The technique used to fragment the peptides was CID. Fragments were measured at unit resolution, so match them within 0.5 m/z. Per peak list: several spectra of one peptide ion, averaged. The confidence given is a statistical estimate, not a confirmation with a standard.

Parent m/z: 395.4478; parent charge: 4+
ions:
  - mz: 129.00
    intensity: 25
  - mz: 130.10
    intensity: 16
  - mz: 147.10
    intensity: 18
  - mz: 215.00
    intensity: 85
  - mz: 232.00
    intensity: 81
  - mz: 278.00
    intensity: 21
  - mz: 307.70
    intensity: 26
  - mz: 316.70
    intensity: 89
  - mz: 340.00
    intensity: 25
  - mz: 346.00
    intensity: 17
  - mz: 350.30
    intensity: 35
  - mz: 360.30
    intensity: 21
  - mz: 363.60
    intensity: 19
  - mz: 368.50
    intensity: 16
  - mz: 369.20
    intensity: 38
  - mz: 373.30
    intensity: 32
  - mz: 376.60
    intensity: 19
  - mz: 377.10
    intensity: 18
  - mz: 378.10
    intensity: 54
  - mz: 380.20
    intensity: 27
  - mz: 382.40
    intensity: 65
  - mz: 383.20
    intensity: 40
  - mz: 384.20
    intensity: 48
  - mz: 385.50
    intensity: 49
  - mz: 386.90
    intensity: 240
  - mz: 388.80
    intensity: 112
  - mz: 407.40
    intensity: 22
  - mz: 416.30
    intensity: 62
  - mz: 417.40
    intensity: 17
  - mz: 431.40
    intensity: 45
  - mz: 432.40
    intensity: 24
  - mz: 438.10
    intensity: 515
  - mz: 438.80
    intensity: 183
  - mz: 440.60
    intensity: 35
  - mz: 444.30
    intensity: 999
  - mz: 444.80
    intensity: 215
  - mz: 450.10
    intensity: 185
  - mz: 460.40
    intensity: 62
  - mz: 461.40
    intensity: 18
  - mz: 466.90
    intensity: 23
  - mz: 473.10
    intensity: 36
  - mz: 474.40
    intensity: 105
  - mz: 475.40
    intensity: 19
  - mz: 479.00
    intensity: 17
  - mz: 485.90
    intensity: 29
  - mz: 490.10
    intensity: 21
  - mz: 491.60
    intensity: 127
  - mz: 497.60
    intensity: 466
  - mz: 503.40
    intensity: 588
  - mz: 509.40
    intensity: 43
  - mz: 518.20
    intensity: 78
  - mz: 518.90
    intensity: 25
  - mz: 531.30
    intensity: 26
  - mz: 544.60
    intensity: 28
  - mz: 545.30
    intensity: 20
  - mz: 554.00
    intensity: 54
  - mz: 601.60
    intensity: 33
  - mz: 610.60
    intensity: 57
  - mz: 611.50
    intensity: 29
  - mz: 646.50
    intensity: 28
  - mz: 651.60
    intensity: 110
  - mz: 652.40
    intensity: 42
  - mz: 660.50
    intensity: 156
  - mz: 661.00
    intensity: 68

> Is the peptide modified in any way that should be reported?
The answer is yes: carbamidomethylation on C2.

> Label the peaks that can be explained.
| m/z | ion |
|---|---|
| 232.00 | b2 |
| 316.70 | y6²⁺ or b8³⁺ |
| 388.80 | b10³⁺ |
| 416.30 | y4 |
| 417.40 | y4+i |
| 450.10 | y8²⁺ or y12³⁺ |
| 473.10 | b4 |
| 474.40 | b8²⁺ |
| 503.40 | y13³⁺ |
| 531.30 | y5 |
| 660.50 | b12²⁺ |

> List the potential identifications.
AC[Carbamidomethyl]QIAHEHTDGVIK (99%)

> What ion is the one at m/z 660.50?
Peak m/z 660.50 -> b12²⁺: the first 12 residues (ACQIAHEHTDGV), charge 2+.

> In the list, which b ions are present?
b2, b4, b8, b10 and b12.